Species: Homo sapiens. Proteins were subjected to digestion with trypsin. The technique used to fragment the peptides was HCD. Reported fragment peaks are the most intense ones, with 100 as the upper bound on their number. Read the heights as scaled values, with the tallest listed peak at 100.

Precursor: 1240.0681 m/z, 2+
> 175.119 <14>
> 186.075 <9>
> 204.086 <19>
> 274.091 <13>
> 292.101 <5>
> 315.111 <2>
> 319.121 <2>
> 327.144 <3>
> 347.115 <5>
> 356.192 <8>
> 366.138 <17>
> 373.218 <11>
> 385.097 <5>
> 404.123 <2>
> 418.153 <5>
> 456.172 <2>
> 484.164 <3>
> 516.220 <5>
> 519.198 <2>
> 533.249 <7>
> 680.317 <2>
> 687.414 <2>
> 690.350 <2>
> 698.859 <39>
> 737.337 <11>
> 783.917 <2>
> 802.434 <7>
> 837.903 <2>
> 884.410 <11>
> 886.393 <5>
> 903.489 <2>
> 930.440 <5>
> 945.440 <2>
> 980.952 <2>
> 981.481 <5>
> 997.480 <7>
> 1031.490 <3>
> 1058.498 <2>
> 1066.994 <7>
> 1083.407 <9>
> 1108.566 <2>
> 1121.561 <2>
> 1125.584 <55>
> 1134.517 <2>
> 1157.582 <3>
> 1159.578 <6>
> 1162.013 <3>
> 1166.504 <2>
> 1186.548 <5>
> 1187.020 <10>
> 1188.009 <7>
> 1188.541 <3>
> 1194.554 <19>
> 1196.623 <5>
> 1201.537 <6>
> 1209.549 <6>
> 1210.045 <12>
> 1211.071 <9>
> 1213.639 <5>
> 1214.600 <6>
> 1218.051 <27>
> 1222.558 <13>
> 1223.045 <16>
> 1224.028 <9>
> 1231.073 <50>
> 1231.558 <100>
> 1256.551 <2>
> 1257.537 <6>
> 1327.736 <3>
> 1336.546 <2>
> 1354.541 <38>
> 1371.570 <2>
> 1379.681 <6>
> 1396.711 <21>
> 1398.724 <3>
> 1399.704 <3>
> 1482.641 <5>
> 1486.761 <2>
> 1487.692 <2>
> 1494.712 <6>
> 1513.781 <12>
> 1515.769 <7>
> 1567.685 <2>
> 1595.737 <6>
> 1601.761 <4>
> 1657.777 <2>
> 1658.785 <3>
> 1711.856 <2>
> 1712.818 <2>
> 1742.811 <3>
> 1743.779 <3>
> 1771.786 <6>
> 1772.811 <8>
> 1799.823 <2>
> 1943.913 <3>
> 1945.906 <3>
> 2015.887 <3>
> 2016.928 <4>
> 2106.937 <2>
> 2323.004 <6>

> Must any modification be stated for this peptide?
Yes; carbamidomethylation on C2 and carbamidomethylation on C17.

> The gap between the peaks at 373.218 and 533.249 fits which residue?
The interval measures 160.031 and matches cysteine (C) with carbamidomethylation, residue mass 160.031.

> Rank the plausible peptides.
WC(+57.02)ATTANYDRDKLFGFC(+57.02)PTR (99%)

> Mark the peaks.
y(1) (175.119), y(3) (373.218), y(4) (533.249), y(5) (680.317), y(6) (737.337), y(7) (884.410), y(8) (997.480), y(9) (1125.584), y(11) (1396.711), y(11)++ (698.859), y(13)++ (837.903), y(15)++ (930.440), y(16)++ (980.952), y(17)++ (1031.490), y(18)++ (1066.994), b(2) (347.115), b(3) (418.153), b(4) (519.198), b(9) (1083.407), b(11) (1354.541), b(12) (1482.641), b(13) (1595.737), b(14) (1742.811), b(15) (1799.823), b(17) (2106.937), y(3)-NH3 (356.192), y(4)-NH3 (516.220), y(9)-NH3 (1108.566), y(11)-NH3 (1379.681), y(11)-NH3++ (690.350), y(12)-NH3 (1494.712), y(13)-NH3 (1657.777), y(16)-NH3 (1943.913), y(18)-NH3++ (1058.498), b(11)-H2O (1336.546), a(2) (319.121), precursor-H2O++ (1231.073), precursor-NH3++ (1231.558), y(13)-NH3 13C (1658.785)

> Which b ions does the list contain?
b2, b3, b4, b9, b11, b12, b13, b14, b15 and b17.

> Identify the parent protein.
Matrix metalloproteinase-9 (MMP9, P14780), residues 313 to 332.